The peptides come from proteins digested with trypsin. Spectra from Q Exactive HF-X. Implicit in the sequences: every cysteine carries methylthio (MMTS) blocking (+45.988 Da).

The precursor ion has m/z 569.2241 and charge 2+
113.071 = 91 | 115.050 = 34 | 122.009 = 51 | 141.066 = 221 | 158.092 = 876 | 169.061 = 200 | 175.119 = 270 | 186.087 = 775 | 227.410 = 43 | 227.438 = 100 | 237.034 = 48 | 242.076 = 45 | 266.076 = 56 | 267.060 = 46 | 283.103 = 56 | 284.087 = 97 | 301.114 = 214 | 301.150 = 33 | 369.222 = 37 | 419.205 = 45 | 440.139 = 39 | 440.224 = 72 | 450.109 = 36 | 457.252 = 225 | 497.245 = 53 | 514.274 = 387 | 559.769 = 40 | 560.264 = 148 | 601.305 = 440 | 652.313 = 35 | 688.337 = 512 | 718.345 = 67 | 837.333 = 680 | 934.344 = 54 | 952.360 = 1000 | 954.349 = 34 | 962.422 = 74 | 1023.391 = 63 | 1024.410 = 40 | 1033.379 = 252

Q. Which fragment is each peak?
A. 175.119 = y1; 457.252 = y4; 514.274 = y5; 601.305 = y6; 688.337 = y7; 837.333 = y8; 952.360 = y9; 1023.391 = y10; 186.087 = b2; 301.114 = b3; 450.109 = b4; 440.224 = y4-NH3; 497.245 = y5-NH3; 934.344 = y9-H2O; 169.061 = b2-NH3; 283.103 = b3-H2O; 284.087 = b3-NH3; 158.092 = a2; 237.034 = internal-CS

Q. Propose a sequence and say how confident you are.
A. NADCSSGPGQR
How sure: confident

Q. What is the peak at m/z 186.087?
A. The peak at m/z 186.087 comes from b2, that is, the first 2 residues (NA), charge 1+.

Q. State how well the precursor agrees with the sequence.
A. The deviation from the calculated m/z of 569.2242 is -0.2 ppm.

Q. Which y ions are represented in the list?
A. y1, y4, y5, y6, y7, y8, y9 and y10.

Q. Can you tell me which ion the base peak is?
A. m/z 952.360 is assigned as y9, that is, the last 9 residues (DCSSGPGQR), charge 1+.